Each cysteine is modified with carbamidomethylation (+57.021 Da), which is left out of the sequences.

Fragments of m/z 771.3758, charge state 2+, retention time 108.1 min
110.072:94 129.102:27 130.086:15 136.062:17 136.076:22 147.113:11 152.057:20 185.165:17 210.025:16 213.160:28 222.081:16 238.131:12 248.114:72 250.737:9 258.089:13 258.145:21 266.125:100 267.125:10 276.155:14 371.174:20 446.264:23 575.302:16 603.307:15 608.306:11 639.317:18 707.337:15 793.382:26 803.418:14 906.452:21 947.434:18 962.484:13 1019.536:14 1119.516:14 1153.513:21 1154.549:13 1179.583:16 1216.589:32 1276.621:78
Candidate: GAHPCIISMEGLEK
Est. probability: 0.99
Competing matches: none in contention
Mods: only the fixed ones
Chemical formula: C65H108N18O21S2
Intensity explained: 67%
Bonds covered: 11 of 13
Protein's organism: Staphylococcus aureus
Measured neutral mass: 1540.737 Da
Peak annotations: imm. H = 110.072, y1-H2O+ = 129.102, y1-NH3+ = 130.086, y1+ = 147.113, a3+ = 238.131, b3-H2O+ = 248.114, PC internal = 258.089, y2-H2O+ = 258.145, b3+ = 266.125, y2+ = 276.155, PCI internal = 371.174, y4+ = 446.264, y5+ = 575.302, y12++ = 707.337, y7+ = 793.382, y8+ = 906.452, y9+ = 1019.536, b11+ = 1153.513, y10+ = 1179.583, y11+ = 1276.621

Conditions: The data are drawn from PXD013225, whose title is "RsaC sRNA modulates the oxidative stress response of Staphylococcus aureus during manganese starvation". Organism(s): Staphylococcus aureus. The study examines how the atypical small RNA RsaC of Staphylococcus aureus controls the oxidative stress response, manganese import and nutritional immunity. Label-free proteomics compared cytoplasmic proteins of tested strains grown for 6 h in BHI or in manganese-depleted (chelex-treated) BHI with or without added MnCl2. The sample: material: cytoplasmic proteins; method: label-free nanoLC-MS/MS. The sample was digested using trypsin.